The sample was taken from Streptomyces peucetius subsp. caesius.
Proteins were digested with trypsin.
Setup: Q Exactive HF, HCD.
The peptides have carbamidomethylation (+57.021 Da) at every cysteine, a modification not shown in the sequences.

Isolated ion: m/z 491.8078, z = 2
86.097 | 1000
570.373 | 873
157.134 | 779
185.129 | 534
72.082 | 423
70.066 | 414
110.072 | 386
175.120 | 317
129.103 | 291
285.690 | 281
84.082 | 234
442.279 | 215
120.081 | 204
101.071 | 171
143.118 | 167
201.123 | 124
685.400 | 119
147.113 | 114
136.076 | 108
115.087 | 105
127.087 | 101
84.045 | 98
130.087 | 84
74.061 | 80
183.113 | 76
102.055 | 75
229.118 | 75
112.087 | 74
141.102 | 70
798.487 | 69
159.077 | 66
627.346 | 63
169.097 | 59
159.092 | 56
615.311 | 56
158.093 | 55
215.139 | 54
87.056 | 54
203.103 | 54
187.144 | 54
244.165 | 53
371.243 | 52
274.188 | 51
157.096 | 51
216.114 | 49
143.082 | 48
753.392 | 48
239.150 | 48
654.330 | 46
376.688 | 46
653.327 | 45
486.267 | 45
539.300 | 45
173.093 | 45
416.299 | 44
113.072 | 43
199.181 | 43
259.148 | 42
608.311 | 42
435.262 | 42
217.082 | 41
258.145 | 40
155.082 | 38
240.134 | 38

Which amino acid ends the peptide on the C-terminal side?
K = lysine.

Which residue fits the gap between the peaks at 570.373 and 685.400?
Observed difference: 115.027. Matching residue: aspartate (D). Residue mass: 115.027.

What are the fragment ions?
86.097 imm L/I; 570.373 y_5+; 157.134 a_2+; 185.129 b_2+; 72.082 imm V; 70.066 imm P; 129.103 y_1-H2O+; 285.690 y_5++; 84.082 imm K-NH3; 201.123 int LD-CO; 685.400 y_6+; 147.113 y_1+; 130.087 y_1-NH3+; 229.118 int LD; 112.087 imm R-NH3; 141.102 int PA-CO; 798.487 y_7+; 169.097 int PA

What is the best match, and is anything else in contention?
#1 ALLDPAVRK: 99%

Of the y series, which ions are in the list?
y1, y5, y6 and y7.

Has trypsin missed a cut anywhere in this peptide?
Count: 1. Location: after R8.